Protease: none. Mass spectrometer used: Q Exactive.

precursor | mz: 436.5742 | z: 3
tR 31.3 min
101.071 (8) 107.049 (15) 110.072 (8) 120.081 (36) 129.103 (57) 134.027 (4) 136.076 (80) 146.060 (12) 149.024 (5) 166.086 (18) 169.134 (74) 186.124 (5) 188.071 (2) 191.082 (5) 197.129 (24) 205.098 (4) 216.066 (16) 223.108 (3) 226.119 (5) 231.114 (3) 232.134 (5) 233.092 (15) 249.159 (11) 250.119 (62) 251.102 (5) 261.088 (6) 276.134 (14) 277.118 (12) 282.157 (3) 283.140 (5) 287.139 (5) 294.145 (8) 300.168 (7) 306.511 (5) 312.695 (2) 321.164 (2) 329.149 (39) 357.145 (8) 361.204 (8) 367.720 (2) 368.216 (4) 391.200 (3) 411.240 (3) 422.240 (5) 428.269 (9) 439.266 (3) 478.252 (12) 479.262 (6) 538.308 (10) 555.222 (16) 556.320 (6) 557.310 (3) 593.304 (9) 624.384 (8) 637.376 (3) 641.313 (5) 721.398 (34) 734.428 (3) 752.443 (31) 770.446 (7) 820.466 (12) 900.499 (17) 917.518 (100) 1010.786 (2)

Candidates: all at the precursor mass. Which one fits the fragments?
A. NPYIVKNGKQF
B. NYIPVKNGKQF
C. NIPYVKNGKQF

Result: B, NYIPVKNGKQF.

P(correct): 0.99
Fragment matches:
101.071 Imm-Q
120.081 Imm-F
136.076 Imm-Y
166.086 y1
169.134 int. PV-CO
186.124 int. GK
197.129 int. PV
250.119 a2
261.088 b2-NH3
276.134 y2-H2O
277.118 y2-NH3
294.145 y2
300.168 int. KNG
306.511 y8^3
361.204 y6^2
391.200 b3
422.240 y3
439.266 int. PVKN
479.262 y4
593.304 y5
624.384 int. PVKNGK
721.398 y6
820.466 y7
900.499 y8-NH3
917.518 y8